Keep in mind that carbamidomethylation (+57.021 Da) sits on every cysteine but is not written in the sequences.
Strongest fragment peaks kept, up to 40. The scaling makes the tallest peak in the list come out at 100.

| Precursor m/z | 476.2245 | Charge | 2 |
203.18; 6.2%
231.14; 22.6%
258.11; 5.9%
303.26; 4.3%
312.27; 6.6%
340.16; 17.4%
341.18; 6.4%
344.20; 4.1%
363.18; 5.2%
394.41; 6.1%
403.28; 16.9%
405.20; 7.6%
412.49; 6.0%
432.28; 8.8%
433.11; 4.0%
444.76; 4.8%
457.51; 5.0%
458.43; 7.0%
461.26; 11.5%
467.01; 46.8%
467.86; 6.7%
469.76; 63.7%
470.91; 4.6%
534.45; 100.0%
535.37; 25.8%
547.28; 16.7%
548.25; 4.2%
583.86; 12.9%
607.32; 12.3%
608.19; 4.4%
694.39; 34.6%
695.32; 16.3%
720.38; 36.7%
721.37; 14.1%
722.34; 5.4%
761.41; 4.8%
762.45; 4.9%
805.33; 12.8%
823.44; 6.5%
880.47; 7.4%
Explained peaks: [(303.26, "y3"), (432.28, "y4"), (547.28, "y5"), (694.39, "y6"), (823.44, "y7"), (880.47, "y8"), (258.11, "b3"), (405.20, "b4"), (805.33, "b8"), (403.28, "y7-H2O 2+"), (467.01, "p-H2O 2+"), (548.25, "y5 isotope"), (695.32, "y6 isotope")]
Best candidate: AGEFDEGVK
Estimated confidence: 99%
Not ruled out: nothing close
PTMs: none
Calculated mass: 950.4345 Da
Precursor error: -0.1 ppm
Explained intensity: 32%
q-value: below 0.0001
Observed mass: 950.434 Da
Order not shown by the fragments: G7-V8

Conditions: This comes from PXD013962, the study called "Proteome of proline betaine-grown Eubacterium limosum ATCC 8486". This sample is of Eubacterium limosum origin. The sample: strain: ATCC 8486; material: cells; medium: defined medium with 50 mM proline betaine; treatment: growth substrate proline betaine. Enzyme used for proteolysis: trypsin. The spectra were recorded on Orbitrap Fusion. Fragment tolerance: 0.5 m/z.